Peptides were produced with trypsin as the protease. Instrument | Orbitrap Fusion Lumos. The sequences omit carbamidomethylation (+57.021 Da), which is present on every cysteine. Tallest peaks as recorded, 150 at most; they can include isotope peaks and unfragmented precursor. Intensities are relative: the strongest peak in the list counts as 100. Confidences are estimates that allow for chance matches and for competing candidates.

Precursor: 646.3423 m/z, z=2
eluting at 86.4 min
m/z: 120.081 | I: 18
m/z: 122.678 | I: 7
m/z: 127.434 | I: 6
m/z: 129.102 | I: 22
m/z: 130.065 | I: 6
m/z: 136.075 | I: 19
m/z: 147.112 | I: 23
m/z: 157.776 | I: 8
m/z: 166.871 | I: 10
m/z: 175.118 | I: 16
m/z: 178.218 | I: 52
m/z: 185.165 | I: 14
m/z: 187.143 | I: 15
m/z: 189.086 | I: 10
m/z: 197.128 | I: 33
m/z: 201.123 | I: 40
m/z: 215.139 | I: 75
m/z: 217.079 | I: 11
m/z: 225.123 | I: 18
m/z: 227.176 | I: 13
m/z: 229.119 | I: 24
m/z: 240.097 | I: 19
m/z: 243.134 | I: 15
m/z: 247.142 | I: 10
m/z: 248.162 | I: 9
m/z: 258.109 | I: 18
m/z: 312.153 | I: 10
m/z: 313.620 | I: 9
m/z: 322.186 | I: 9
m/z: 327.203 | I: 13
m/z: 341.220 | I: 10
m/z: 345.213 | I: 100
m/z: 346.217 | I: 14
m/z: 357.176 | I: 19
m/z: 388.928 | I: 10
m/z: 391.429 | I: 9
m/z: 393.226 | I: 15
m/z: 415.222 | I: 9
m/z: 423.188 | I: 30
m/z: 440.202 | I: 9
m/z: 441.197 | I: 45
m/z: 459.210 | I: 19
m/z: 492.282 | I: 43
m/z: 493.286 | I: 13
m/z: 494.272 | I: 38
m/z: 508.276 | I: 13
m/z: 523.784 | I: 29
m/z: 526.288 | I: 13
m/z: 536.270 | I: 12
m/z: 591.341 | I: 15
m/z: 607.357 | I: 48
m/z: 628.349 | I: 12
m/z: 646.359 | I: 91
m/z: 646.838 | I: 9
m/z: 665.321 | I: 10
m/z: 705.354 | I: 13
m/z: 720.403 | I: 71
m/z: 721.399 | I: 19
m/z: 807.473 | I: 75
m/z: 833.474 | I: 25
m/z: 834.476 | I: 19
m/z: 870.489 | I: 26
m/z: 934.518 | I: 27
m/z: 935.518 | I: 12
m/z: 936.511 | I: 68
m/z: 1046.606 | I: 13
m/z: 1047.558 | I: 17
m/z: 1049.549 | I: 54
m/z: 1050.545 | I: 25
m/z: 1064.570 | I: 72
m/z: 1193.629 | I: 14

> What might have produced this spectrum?
ELDTIEVFPTK
Certainty: high, 99%

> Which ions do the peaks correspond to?
y(3) = 345.213, a(2) = 215.139, y(9) = 1049.549, b(4)-H2O = 441.197, y(4) = 492.282, y(8) = 934.518, y(9) isotope = 1050.545, y(7) = 833.474, y(1) = 147.112, y(1)-H2O = 129.102, b(4) = 459.210, y(7) isotope = 834.476, b(2)-H2O = 225.123, immonium F = 120.081, y(5) = 591.341, b(2) = 243.134, y(3) isotope = 346.217, y(3)-H2O = 327.203, y(4) isotope = 493.286, y(8) isotope = 935.518, y(2) = 248.162

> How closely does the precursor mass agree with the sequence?
We calculate m/z 646.3426, so the error is -0.5 ppm.

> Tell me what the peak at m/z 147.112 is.
The peak at m/z 147.112 is the ion y(1), which here means the last residue (K), charge 1+.

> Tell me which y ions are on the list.
y1, y2, y3, y4, y5, y7, y8 and y9.

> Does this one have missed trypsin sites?
None were missed.